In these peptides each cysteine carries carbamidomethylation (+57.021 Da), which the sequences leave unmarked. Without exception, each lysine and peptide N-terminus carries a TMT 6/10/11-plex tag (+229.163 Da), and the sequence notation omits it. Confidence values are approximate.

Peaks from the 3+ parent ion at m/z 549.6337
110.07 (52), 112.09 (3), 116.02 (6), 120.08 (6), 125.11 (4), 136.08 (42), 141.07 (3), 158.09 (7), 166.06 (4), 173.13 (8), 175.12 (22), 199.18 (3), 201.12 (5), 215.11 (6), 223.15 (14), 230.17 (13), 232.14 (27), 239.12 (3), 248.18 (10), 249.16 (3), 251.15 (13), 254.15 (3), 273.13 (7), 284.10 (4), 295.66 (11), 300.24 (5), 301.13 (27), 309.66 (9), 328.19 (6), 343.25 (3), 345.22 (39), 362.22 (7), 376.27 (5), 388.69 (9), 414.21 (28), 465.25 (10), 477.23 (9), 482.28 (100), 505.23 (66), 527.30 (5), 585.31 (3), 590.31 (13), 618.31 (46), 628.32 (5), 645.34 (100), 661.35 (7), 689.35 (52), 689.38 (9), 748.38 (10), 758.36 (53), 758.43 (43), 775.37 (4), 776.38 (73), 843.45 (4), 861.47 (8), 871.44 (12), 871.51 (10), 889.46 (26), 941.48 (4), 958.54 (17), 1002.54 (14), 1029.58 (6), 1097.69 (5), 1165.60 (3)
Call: DCLASLLYHIGR
ID confidence: 99%
Competing matches: none in contention
Error: -1.2 ppm; Matched intensity: 88%; Cleavages seen: 10 of 11; Taxon: Nematostella vectensis; Neutral mass: 1645.879 Da; Residues the ladder does not order: D1-C2
Fragment assignments:
y4: 482.28
y5: 645.34
b5: 776.38
b2: 505.23
b5-H2O: 758.36
immonium H: 110.07
b4: 689.35
b3: 618.31
y6: 758.43
immonium Y: 136.08
y3: 345.22
int(LYH): 414.21
y2: 232.14
int(YH): 301.13
b6: 889.46
y1: 175.12
y8: 958.54
int(HI-CO): 223.15
b7: 1002.54
whole tag: 230.17
int(HI): 251.15
a3: 590.31
y4-NH3: 465.25
y7: 871.51
a5: 748.38
a2: 477.23
int(SL-CO): 173.13
a6: 861.47
y1-NH3: 158.09
int(YH-CO): 273.13
a4: 661.35
y2-NH3: 215.11
y3-NH3: 328.19
y9: 1029.58
int(SL): 201.12
int(LLYH): 527.30
y5-NH3: 628.32
immonium R-NH3: 112.09
b8: 1165.60

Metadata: Species of origin: Nematostella vectensis. Conditions of this sample: material: decellularized mesoglea (extracellular matrix). The peptides result from digestion with trypsin. Analysis was carried out on Q Exactive.